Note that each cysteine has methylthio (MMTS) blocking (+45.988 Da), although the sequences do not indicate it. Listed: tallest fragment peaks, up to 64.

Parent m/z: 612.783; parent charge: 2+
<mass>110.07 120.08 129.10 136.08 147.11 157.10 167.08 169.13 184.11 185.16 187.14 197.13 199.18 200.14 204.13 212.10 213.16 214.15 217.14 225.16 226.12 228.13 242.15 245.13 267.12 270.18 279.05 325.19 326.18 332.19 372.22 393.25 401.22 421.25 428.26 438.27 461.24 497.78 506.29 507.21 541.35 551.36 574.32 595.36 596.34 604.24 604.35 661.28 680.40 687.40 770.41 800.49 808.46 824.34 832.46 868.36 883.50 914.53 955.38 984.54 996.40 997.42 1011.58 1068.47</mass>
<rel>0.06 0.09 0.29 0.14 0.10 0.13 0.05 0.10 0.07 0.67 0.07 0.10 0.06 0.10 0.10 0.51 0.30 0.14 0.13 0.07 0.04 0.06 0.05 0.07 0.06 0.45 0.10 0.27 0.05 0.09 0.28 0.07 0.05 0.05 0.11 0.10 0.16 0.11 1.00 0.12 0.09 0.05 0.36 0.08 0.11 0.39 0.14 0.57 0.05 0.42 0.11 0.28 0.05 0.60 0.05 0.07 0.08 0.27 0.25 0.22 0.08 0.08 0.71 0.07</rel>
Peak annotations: y1 at 147.11; y2 at 204.13; y5 at 507.21; y7 at 661.28; y8 at 824.34; y9 at 955.38; y10 at 1068.47; b2 at 157.10; b3 at 270.18; b4 at 401.22; a2 at 129.10; imm Y at 136.08
Sequences that fit: {"GVLMYGPPGCGK": "near certain"}
Mods: only the fixed ones
Formula: C53H85N13O14S3
Explained intensity: 24%
Observed mass: 1223.551 Da
Residues whose order the peaks leave open: G1-V2, G6-P7, P8-C10

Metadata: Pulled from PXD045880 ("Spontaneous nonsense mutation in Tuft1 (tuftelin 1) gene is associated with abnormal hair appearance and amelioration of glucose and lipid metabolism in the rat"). The sample is from Rattus norvegicus. Conditions of this sample: strain: BXH6 recombinant inbred; material: liver; genotype: Tuft1 nonsense mutant. Cleavage enzyme: trypsin. Mass spectrometer: Orbitrap Exploris 480. Fragmentation method: HCD.